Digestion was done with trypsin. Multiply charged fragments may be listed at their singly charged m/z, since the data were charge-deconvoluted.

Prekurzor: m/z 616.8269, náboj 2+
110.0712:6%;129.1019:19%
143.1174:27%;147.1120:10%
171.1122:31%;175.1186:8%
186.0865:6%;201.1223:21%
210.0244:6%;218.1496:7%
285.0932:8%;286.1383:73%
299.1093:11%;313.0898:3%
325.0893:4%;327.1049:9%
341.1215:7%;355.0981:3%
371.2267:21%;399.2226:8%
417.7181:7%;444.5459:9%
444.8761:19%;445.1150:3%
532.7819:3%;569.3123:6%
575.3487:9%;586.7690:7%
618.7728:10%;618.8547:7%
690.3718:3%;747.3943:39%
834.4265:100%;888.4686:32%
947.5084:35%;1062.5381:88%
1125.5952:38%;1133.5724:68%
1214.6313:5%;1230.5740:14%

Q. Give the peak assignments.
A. y1+ +K 147.1120, y2+ +A 218.1496, y5+ +TQK 575.3487, y6+ +D 690.3718, y7+ +G 747.3943, y8+ +S 834.4265, y8++ 417.7181, y9+ +I 947.5084, y10+ +D 1062.5381, y11+ +A 1133.5724, b2+ +VA 171.1122, b3+ +D 286.1383, b4+ +I 399.2226, y1-H2O+ 129.1019, y2-NH3+ 201.1223, a2+ 143.1174, a4+ 371.2267

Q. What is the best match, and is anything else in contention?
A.
- VADISGDTQKAK 0.99

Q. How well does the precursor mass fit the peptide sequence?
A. The theoretical value, m/z 616.8277, yields a relative error of -1.3 ppm.

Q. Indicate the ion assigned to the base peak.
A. At m/z 834.4265 the ion is y8+, which denotes the last 8 residues (SGDTQKAK), charge 1+.